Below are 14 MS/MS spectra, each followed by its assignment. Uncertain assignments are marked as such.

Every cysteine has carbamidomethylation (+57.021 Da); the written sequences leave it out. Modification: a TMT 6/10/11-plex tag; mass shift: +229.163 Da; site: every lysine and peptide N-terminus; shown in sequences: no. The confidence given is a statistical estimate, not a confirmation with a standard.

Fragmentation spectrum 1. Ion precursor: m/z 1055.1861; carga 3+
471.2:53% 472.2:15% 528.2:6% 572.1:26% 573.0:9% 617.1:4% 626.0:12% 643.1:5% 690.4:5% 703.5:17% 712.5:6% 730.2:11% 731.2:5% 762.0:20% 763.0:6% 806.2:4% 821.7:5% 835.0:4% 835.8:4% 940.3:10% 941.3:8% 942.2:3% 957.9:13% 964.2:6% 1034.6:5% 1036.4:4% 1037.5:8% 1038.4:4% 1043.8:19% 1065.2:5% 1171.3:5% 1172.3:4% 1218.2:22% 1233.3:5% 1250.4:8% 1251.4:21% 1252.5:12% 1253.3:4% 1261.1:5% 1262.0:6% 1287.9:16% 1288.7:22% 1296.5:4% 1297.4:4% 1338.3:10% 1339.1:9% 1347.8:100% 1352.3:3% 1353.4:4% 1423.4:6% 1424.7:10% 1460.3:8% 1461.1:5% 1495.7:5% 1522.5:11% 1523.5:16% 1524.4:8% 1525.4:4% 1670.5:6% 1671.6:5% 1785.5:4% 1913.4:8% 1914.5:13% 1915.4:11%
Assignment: SESDSAGTTWTAVFDEPVNPLSATPGAAR (very strong)
Explained intensity: 39%; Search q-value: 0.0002
Fragment ions: 471.2 (y5), 472.2 (y5 isotope), 572.1 (y6), 573.0 (y6 isotope), 643.1 (y7), 690.4 (y14^2), 730.2 (y8), 731.2 (y8 isotope), 762.0 (b13^2), 806.2 (b6), 940.3 (y10), 957.9 (b16^2), 964.2 (b8), 1036.4 (y11-18), 1065.2 (b9), 1233.3 (b10-18), 1251.4 (b10), 1252.5 (b10 isotope), 1261.1 (b22^2), 1296.5 (b23^2), 1352.3 (b11), 1423.4 (b12), 1424.7 (y28^2 or b26^2), 1522.5 (b13)

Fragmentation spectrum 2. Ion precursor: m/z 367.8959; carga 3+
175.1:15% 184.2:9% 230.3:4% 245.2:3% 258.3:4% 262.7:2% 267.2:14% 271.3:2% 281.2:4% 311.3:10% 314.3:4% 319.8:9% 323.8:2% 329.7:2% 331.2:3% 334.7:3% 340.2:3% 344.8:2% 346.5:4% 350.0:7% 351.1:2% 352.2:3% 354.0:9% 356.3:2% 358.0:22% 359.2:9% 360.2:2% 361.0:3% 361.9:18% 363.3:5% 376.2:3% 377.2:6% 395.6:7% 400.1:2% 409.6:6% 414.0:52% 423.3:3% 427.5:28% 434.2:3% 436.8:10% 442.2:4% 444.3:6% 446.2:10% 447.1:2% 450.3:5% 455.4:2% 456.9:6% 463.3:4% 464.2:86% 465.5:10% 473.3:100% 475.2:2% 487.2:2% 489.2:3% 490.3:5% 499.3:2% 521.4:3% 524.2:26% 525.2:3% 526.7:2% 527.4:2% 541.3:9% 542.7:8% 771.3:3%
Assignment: FSPPLRR (very strong)
Explained intensity: 29%; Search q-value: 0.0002
Fragment ions: 175.1 (y1), 271.3 (y4^2), 319.8 (y5^2), 331.2 (y2), 361.9 (p-18^3), 363.3 (y6^2), 377.2 (b1), 444.3 (y3), 446.2 (b2-18), 447.1 (b2-18 isotope), 464.2 (b2 or b6^2), 541.3 (y4)

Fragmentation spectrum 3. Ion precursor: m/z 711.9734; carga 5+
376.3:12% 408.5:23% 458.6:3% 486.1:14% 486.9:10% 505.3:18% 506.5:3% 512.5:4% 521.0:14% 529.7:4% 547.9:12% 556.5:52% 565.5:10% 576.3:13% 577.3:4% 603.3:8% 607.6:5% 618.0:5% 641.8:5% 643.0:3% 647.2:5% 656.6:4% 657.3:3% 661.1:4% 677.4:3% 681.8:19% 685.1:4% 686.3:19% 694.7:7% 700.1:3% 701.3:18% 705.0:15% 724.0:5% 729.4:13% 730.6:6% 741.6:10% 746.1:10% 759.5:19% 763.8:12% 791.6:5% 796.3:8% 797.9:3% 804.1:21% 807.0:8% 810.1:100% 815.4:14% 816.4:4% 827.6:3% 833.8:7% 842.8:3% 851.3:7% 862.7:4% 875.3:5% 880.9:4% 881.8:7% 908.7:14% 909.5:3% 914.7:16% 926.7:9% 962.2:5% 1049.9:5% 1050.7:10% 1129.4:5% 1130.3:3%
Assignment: EELQANGSAPAADKEEPASGSAATPAAAEK (strong)
Explained intensity: 42%; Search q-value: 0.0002
Fragment ions: 376.3 (y1), 408.5 (y6^2), 505.3 (y2), 506.5 (y2 isotope), 556.5 (b9-18^2), 565.5 (b9^2), 576.3 (y3), 577.3 (y3 isotope), 701.3 (y5-17 or a4), 729.4 (b4), 810.1 (y21^3), 815.4 (y6), 816.4 (y6 isotope)

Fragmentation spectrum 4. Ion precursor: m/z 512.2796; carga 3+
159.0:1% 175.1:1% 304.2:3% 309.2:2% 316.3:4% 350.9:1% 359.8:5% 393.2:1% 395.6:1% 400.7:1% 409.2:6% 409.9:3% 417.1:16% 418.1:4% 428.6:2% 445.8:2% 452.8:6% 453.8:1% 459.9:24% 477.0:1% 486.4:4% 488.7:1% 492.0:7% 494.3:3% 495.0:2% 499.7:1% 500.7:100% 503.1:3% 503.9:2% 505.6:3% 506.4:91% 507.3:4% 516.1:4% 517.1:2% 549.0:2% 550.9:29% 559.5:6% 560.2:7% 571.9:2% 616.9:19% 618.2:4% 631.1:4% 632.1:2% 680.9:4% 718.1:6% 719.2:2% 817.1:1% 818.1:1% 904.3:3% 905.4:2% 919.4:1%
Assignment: CLQWTTVIER (very strong)
Explained intensity: 52%; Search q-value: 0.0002
Fragment ions: 309.2 (y5^2), 359.8 (y6^2), 417.1 (y3), 418.1 (y3 isotope), 452.8 (y7^2), 459.9 (b5^2), 503.1 (b2), 506.4 (p-18^3), 516.1 (y4), 550.9 (b7-18^2), 559.5 (b7^2), 631.1 (b3), 632.1 (b3 isotope), 680.9 (b9^2), 718.1 (y6), 719.2 (y6 isotope), 904.3 (y7), 905.4 (y7 isotope)

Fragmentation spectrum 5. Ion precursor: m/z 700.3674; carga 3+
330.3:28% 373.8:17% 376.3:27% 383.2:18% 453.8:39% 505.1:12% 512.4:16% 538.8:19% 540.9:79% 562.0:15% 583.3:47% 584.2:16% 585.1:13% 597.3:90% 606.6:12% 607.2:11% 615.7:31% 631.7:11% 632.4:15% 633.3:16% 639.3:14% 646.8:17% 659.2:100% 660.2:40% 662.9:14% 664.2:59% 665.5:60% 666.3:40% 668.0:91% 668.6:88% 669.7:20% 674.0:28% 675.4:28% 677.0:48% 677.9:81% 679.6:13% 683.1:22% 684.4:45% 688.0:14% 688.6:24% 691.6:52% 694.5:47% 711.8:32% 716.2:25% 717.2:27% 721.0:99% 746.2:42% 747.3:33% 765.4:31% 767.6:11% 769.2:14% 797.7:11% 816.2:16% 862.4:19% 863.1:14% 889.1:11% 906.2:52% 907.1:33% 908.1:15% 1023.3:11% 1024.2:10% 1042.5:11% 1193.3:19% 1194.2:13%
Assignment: HEILDADGICSPGEK (very strong)
Explained intensity: 46%; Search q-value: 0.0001
Fragment ions: 330.3 (y4^2), 373.8 (y5^2), 376.3 (y1), 453.8 (y6^2), 505.1 (y2), 512.4 (b7^2), 538.8 (y8^2), 540.9 (b8^2), 562.0 (y3), 597.3 (b9^2), 631.7 (y10^2), 659.2 (y4), 660.2 (y4 isotope), 677.0 (b10^2), 694.5 (p-18^3), 711.8 (b11-18^2), 721.0 (b11^2), 746.2 (y5), 769.2 (b12^2), 797.7 (b13^2), 862.4 (b14^2), 906.2 (y6), 907.1 (y6 isotope), 1023.3 (b7), 1193.3 (b9), 1194.2 (b9 isotope)

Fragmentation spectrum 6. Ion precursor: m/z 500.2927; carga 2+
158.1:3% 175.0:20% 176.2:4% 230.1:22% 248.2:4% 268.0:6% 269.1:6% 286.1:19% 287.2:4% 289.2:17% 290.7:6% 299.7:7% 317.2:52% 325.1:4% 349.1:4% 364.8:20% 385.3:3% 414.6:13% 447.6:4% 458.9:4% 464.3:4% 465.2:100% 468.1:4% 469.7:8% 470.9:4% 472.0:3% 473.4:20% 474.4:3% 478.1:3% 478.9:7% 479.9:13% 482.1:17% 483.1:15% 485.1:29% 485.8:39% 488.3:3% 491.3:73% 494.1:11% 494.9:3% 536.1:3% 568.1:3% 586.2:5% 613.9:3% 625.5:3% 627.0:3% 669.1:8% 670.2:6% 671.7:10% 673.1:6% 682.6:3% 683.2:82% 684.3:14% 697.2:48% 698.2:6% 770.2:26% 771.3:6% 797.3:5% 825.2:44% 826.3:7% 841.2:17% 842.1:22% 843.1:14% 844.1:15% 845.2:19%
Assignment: SPSPVQR (moderate)
Fragment ions: 158.1 (y1-17), 175.0 (y1), 286.1 (y2-17), 289.2 (a1), 317.2 (b1), 482.1 (y4-17), 491.3 (p-18^2), 586.2 (y5), 683.2 (y6), 684.3 (y6 isotope), 697.2 (b5), 698.2 (b5 isotope), 825.2 (b6), 826.3 (b6 isotope)

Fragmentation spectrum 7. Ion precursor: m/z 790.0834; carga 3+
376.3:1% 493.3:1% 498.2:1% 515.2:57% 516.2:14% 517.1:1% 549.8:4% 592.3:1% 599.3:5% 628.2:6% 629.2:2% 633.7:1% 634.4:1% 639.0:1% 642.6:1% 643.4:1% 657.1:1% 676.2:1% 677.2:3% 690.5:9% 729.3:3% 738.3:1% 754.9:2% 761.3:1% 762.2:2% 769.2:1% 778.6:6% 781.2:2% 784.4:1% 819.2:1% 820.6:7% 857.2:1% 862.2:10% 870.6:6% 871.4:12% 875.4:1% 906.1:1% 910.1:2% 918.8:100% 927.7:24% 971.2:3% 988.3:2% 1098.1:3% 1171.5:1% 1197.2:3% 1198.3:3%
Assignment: YAEFSSALVSINQTIPNER (strong)
Explained intensity: 82%; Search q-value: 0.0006
Fragment ions: 515.2 (y4), 516.2 (y4 isotope), 549.8 (b8^2), 599.3 (b9^2), 628.2 (y5), 629.2 (y5 isotope), 690.5 (b11-18^2), 729.3 (y6), 820.6 (b13^2), 862.2 (b14-18^2 or b14-17^2), 871.4 (b14^2), 918.8 (b15-18^2), 927.7 (b15^2), 971.2 (y8), 1171.5 (y10)

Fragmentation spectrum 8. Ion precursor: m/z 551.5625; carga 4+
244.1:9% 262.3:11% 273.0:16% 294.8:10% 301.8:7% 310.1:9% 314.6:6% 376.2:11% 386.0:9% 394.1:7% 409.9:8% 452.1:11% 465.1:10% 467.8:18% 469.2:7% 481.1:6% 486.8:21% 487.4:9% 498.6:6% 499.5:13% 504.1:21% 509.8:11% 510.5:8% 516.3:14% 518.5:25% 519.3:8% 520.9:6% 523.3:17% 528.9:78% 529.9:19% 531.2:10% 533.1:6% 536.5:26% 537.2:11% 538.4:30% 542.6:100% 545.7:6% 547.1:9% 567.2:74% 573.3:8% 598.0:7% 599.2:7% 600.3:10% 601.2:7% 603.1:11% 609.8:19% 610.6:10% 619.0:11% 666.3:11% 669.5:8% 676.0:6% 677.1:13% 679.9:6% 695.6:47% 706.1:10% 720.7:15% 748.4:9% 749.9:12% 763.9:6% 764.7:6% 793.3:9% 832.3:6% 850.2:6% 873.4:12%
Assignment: RKEPPDTASSGDQK (strong)
Explained intensity: 11%; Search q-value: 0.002
Fragment ions: 376.2 (y1), 528.9 (b11^3), 666.3 (y11^2), 793.3 (b11^2)

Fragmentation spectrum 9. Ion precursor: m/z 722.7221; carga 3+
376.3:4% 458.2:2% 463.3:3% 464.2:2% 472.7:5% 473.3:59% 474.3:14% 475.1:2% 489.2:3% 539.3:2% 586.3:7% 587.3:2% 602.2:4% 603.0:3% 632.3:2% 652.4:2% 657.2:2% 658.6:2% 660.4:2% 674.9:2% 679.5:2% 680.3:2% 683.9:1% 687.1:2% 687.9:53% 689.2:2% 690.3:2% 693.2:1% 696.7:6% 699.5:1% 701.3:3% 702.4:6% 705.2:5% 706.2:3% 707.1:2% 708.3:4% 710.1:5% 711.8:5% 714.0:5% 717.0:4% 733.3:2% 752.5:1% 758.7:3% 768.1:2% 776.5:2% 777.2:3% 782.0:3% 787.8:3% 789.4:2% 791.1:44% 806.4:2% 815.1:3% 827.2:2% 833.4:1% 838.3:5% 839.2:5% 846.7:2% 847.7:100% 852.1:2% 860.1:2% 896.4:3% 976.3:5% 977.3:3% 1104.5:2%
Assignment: ECSSLGIQVDDFLPK (very strong)
Explained intensity: 55%; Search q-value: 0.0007
Fragment ions: 376.3 (y1), 473.3 (y2), 474.3 (y2 isotope), 586.3 (y3), 587.3 (y3 isotope), 652.4 (y9^2), 791.1 (b12^2), 847.7 (b13^2), 976.3 (b7), 977.3 (b7 isotope), 1104.5 (b8)

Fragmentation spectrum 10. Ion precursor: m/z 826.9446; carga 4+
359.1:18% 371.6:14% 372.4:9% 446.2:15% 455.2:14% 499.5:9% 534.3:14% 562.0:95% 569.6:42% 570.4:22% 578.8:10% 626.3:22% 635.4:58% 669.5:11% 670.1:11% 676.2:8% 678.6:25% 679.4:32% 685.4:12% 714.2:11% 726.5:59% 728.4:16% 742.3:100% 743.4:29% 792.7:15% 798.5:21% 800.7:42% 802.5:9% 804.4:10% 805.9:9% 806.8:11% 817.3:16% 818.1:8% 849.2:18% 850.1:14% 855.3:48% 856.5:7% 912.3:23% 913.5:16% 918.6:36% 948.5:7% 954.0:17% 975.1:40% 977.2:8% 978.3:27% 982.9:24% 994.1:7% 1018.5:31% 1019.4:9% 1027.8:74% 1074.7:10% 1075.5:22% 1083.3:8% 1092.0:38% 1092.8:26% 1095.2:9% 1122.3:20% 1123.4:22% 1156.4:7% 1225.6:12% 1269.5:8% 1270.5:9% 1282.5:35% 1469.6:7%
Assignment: GPGQVSTAASALSLDLQEVEPLGLPQASPSR (very strong)
Explained intensity: 56%; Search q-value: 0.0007
Fragment ions: 359.1 (y3), 371.6 (y7^2), 446.2 (y4), 562.0 (y11^2), 635.4 (b12^2), 676.2 (y13^2), 742.3 (y7), 743.4 (y7 isotope), 792.7 (b15^2), 804.4 (y15^2), 849.2 (b16^2), 855.3 (y8), 912.3 (y9), 918.6 (y17^2), 975.1 (y18^2), 978.3 (b18^2), 1018.5 (y19^2), 1027.8 (b19^2), 1075.5 (y20^2), 1092.0 (b20^2), 1122.3 (y11), 1156.4 (b11), 1225.6 (b23^2 or y24^2), 1269.5 (b12), 1282.5 (b24^2), 1469.6 (b14)

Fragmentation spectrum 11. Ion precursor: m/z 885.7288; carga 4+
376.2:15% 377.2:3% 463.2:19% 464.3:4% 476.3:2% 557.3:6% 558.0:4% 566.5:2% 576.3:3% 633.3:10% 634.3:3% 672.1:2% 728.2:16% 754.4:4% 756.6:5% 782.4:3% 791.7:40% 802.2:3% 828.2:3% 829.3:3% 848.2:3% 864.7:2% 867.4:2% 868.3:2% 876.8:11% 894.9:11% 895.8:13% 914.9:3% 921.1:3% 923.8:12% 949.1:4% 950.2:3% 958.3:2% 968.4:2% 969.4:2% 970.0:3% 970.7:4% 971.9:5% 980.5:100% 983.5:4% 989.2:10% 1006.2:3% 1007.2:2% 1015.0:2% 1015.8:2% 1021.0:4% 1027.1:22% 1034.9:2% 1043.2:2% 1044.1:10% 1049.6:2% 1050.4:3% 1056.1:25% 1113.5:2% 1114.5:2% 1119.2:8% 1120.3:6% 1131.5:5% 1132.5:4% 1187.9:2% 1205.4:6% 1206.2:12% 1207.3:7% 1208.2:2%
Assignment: AQILVLTYPLIGNYGIPSDEEDEFGLSK (very strong)
Explained intensity: 53%; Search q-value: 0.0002
Fragment ions: 376.2 (y1), 377.2 (y1 isotope), 463.2 (y2), 464.3 (y2 isotope), 576.3 (y3), 633.3 (y4), 634.3 (y4 isotope), 728.2 (b11^2), 754.4 (b5), 791.7 (y12^2), 876.8 (y14^2), 894.9 (b14^2), 923.8 (b15^2), 980.5 (b16^2), 1131.5 (b8), 1132.5 (b8 isotope)

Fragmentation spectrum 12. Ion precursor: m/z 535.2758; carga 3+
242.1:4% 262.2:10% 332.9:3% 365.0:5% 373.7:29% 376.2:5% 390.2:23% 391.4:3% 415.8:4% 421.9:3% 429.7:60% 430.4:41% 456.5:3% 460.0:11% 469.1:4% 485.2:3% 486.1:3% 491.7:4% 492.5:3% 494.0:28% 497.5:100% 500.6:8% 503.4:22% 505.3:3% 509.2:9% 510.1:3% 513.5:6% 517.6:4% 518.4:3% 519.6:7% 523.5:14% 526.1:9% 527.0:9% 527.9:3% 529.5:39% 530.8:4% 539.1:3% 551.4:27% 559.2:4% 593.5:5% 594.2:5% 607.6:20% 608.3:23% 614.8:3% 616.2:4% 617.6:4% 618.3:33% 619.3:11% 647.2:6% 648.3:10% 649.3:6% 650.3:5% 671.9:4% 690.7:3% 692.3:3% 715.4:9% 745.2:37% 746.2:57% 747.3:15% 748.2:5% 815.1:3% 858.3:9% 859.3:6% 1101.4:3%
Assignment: EEQELQDIQSR (very strong)
Explained intensity: 60%; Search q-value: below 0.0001
Fragment ions: 262.2 (y2), 373.7 (y6^2), 390.2 (y3), 391.4 (y3 isotope), 429.7 (b5^2), 430.4 (y7^2), 494.0 (b6^2), 503.4 (y4), 529.5 (p-18^3), 551.4 (b7^2), 608.3 (b8^2), 616.2 (b3), 618.3 (y5), 619.3 (y5 isotope), 671.9 (b9^2), 715.4 (b10^2), 745.2 (b4), 746.2 (y6), 747.3 (y6 isotope), 858.3 (b5), 859.3 (b5 isotope)

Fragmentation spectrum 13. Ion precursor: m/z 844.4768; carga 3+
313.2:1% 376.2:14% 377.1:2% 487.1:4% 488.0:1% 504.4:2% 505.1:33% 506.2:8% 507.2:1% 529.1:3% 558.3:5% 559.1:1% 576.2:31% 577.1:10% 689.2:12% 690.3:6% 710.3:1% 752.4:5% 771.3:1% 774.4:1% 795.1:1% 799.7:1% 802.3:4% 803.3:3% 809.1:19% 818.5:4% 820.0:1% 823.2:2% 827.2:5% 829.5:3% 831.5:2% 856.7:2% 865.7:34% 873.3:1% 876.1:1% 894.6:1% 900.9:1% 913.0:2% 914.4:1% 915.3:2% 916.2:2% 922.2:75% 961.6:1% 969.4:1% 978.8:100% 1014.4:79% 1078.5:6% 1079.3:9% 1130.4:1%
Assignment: GLEPEWGGYLDGLLLLAEK (strong)
Explained intensity: 90%; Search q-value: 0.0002
Fragment ions: 376.2 (y1), 377.1 (y1 isotope), 487.1 (y2-18), 488.0 (y2-18 isotope), 505.1 (y2), 506.2 (y2 isotope), 529.1 (b3), 558.3 (y3-18), 559.1 (y3-18 isotope), 576.2 (y3), 577.1 (y3 isotope), 689.2 (y4), 690.3 (y4 isotope), 752.4 (b12^2), 802.3 (y5), 803.3 (y5 isotope), 809.1 (b13^2), 865.7 (b14^2), 913.0 (b15-18^2), 915.3 (y6), 922.2 (b15^2), 978.8 (b16^2), 1014.4 (b17^2), 1078.5 (b18^2)

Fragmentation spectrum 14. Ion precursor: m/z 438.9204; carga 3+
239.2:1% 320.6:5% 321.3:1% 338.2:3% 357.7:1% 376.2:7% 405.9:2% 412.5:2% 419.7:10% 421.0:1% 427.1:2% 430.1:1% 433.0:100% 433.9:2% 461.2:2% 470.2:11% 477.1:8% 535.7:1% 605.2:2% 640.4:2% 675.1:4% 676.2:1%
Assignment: GYPGAYTK (very strong)
Explained intensity: 30%; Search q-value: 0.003
Fragment ions: 320.6 (y3^2), 338.2 (b5^2), 376.2 (y1), 419.7 (b6^2), 461.2 (b7-18^2), 470.2 (b7^2), 477.1 (y2), 675.1 (b5), 676.2 (b5 isotope)

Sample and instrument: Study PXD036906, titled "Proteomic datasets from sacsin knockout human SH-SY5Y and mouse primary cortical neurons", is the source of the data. Source species: Mus musculus. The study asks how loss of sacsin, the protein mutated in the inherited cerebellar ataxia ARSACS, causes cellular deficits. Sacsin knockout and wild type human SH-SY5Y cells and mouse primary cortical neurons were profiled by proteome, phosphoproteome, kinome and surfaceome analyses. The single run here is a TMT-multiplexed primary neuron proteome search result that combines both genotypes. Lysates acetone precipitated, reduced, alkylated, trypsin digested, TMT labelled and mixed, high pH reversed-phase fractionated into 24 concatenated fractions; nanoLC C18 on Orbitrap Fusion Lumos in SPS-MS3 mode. Protein cleavage by trypsin. Dissociation method: CID. Expect fragment mass errors of up to 0.5 m/z.